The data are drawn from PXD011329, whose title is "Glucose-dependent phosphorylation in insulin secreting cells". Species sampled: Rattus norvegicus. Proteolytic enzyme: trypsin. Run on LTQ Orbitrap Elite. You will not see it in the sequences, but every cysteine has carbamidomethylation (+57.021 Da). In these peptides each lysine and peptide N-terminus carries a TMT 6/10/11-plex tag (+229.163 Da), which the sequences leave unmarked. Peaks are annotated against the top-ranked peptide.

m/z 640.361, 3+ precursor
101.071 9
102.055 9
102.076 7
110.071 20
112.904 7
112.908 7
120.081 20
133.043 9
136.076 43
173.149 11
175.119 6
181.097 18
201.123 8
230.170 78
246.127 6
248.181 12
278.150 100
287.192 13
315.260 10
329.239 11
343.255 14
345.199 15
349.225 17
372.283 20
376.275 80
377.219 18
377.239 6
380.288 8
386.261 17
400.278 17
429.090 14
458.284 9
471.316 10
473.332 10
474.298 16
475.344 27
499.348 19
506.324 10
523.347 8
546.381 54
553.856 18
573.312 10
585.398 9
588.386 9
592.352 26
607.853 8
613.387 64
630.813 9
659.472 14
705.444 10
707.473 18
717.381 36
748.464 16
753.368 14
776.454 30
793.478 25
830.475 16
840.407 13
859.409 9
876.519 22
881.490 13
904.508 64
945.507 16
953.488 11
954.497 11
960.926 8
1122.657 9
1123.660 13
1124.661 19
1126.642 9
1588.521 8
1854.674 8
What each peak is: {"376.275": "y1 +K", "475.344": "y2 +V", "546.381": "y3 +A", "659.472": "y4 +I", "343.255": "b1 +L", "474.298": "b2 +M", "717.381": "b4 +QD", "830.475": "b5 +L", "945.507": "b6 +D", "315.260": "a1", "101.071": "Imm-Q", "230.170": "intact tag"}
Shortlist:
* LMQDLDNNSIAVK - very high, 99%
Elemental formula: C77[13C]8H145N19[15N]2O26S | Theoretical neutral mass: 1918.0599 Da | Intensity explained: 27% | Bond coverage: 9 of 12 | Order taken from the database: Q3-D4, N7-S9